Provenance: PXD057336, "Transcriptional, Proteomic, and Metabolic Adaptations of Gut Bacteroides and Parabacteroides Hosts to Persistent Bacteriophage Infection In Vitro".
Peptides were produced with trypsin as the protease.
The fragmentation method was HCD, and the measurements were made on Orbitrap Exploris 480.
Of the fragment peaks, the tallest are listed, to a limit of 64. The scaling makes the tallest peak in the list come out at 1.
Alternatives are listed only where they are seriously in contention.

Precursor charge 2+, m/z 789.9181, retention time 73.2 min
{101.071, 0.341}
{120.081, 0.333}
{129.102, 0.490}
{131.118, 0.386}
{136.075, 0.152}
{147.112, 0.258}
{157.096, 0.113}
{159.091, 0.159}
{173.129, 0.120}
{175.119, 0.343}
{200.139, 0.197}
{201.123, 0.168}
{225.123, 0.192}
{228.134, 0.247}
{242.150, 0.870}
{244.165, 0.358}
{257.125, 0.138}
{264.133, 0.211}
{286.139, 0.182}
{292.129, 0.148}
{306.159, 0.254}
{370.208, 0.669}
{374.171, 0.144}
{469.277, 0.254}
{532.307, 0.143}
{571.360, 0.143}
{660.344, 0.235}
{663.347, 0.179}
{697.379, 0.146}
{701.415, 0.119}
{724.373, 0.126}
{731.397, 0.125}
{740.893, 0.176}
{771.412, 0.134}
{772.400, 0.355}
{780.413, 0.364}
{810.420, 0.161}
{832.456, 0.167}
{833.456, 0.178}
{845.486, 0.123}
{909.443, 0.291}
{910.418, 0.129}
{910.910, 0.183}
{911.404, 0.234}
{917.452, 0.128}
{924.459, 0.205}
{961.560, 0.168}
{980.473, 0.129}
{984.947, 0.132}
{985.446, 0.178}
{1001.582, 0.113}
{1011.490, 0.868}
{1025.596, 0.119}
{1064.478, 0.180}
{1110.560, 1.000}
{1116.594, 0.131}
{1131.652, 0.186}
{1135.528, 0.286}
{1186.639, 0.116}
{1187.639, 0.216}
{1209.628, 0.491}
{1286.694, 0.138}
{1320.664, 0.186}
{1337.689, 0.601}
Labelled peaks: 147.112 [y1 +K]; 532.307 [y5]; 663.347 [y6 +M]; 810.420 [y7 +F]; 924.459 [y8 +N]; 1011.490 [y9 +S]; 1110.560 [y10 +V]; 1209.628 [y11 +V]; 1337.689 [y12 +Q]; 242.150 [b2 +LQ]; 370.208 [b3 +Q]; 469.277 [b4 +V]; 129.102 [y1-H2O]; 1320.664 [y12-NH3]; 660.344 [y12-H2O 2+]; 724.373 [y13-H2O 2+]; 225.123 [b2-NH3]; 200.139 [internal QV-CO]; 228.134 [internal QV]; 257.125 [internal QQ]; 101.071 [imm(Q)]; 120.081 [imm(F)]
Proposed sequence: LQQVVSNFMTNAVK, 99%
Modified residues: none; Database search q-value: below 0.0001; Observed mass: 1577.822 Da; Stretches of unproven order: L1-Q2, T10-V13
Likely also present: GIFQAM(+15.99)EGC(+57.02)PVTVR (2+, m/z 790.88): 175.119 [y1]; 571.360 [y5]; 917.452 [y8]; 1064.478 [y9]; 1135.528 [y10]